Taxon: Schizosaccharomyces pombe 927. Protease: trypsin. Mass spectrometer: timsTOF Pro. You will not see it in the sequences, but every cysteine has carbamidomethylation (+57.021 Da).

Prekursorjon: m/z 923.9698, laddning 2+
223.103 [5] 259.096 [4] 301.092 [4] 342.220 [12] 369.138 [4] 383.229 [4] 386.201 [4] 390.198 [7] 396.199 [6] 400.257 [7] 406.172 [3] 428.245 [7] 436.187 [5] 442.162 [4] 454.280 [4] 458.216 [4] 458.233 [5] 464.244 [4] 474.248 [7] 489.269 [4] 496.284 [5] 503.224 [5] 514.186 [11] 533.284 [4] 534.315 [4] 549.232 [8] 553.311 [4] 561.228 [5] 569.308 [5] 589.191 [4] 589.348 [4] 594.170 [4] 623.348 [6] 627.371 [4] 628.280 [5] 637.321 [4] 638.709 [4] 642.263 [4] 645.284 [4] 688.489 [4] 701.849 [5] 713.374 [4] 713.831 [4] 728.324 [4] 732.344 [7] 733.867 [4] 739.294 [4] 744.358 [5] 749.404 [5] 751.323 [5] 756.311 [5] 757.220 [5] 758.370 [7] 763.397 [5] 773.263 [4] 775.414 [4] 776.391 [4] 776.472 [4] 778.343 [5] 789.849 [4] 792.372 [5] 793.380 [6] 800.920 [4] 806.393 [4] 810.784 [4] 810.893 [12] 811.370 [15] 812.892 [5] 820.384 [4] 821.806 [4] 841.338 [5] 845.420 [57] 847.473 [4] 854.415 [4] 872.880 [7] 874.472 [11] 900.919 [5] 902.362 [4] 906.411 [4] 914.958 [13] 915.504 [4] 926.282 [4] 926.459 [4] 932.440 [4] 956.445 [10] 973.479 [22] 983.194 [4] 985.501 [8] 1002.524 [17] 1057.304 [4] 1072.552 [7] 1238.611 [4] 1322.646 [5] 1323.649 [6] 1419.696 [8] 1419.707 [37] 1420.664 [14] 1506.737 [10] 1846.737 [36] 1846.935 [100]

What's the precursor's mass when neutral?
1845.925 Da. Working: subtract the proton mass 1.00728 from the m/z, then multiply by 2.

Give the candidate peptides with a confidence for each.
ILNSPSYVQPCVVDAGK
How sure: 99%
Runners-up: none close

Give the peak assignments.
y4 390.198, a4 400.257, b4 428.245, y5 489.269, y13-NH3++ 701.849, b7-NH3 758.370, b7 775.414, y15++ 810.893, y8 845.420, b8 874.472, parent-H2O++ 914.958, y9-NH3 956.445, y9 973.479, b9-NH3 985.501, b9 1002.524, y10 1072.552, y12 1322.646, y12 iso1 1323.649, y13 1419.696, y14 1506.737, parent 1846.935

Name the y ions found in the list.
y4, y5, y8, y9, y10, y12, y13, y14 and y15.

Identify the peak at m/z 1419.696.
Peak m/z 1419.696 -> y13: the last 13 residues (PSYVQPCVVDAGK), charge 1+.

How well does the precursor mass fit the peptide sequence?
The error is -2.4 ppm, given a calculated m/z of 923.9720.

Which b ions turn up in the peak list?
b4, b7, b8 and b9.